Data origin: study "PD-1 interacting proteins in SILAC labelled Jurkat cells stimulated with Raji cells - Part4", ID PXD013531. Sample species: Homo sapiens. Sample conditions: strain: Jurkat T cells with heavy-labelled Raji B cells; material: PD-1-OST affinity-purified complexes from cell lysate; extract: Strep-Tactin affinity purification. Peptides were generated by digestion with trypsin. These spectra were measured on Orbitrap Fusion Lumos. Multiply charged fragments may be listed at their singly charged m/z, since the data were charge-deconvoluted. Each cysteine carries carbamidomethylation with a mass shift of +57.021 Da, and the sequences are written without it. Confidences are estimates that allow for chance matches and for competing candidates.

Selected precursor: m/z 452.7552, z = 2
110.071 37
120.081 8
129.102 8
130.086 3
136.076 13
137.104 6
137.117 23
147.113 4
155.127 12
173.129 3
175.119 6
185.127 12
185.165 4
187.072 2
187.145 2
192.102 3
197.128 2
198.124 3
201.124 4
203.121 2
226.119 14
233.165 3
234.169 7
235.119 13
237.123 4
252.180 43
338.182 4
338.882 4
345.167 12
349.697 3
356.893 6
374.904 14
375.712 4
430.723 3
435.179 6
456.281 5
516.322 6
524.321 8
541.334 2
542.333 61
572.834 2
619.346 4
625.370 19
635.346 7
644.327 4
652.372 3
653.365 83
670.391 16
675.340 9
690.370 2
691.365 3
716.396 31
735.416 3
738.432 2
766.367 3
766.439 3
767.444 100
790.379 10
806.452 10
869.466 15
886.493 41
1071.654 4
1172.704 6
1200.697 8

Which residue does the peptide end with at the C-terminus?
Arginine, R.

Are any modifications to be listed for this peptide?
Yes. What should be reported: a heavy SILAC label on R7.

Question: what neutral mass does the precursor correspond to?
903.496 Da, from (m/z − 1.00728) × 2.

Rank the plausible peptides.
HPQPFLR[Label:13C(6)15N(4)] 98%

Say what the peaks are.
| m/z | ion |
|---|---|
| 110.071 | immonium H |
| 120.081 | immonium F |
| 185.127 | y1 |
| 198.124 | int(PQ-CO) |
| 226.119 | int(PQ) |
| 235.119 | b2 |
| 345.167 | b3-H2O |
| 375.712 | y6-NH3²⁺ |
| 524.321 | y4-H2O |
| 542.333 | y4 |
| 653.365 | y5-NH3 |
| 670.391 | y5 |
| 767.444 | y6 |